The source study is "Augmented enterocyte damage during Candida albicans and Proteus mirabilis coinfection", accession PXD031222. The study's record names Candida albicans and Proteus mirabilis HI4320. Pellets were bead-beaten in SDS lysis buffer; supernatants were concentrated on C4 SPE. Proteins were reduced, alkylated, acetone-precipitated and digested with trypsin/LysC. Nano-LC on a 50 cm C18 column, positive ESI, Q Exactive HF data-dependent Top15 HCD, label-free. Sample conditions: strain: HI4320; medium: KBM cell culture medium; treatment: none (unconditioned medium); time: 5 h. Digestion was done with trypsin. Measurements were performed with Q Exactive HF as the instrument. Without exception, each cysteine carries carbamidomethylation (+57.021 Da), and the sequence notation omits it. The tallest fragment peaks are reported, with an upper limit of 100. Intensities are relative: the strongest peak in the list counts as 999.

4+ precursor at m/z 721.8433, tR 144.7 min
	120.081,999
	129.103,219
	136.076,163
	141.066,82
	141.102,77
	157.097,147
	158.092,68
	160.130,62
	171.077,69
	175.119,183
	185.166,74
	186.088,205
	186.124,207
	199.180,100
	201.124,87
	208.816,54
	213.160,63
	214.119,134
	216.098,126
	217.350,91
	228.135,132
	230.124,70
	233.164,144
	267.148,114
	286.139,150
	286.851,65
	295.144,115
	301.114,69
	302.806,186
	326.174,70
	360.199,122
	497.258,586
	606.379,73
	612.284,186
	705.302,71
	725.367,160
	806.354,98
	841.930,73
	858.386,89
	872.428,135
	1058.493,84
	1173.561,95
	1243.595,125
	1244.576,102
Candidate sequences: {"TSDKDSATSQFFINVADNAFLDHGQR": 0.90}
Modifications: none | Calculated monoisotopic mass: 2883.3424 Da | Matched intensity: 62% | Cleavages seen: 8 of 25 | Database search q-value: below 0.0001 | Organism: Proteus mirabilis | Neutral mass: 2883.344 Da
Matched peaks: 120.08 is imm F, 158.09 is y1-NH3, 171.08 is b2-H2O, 175.12 is y1, 186.09 is int NA, 186.12 is int NV-CO, 214.12 is int NV, 216.10 is int SQ, 228.14 is int IN, 267.15 is int FF-CO, 286.14 is int VAD, 295.14 is int FF, 301.11 is int ADN, 360.20 is y3, 497.26 is y4, 612.28 is y5, 705.30 is b7, 725.37 is y6, 806.35 is b8, 872.43 is y7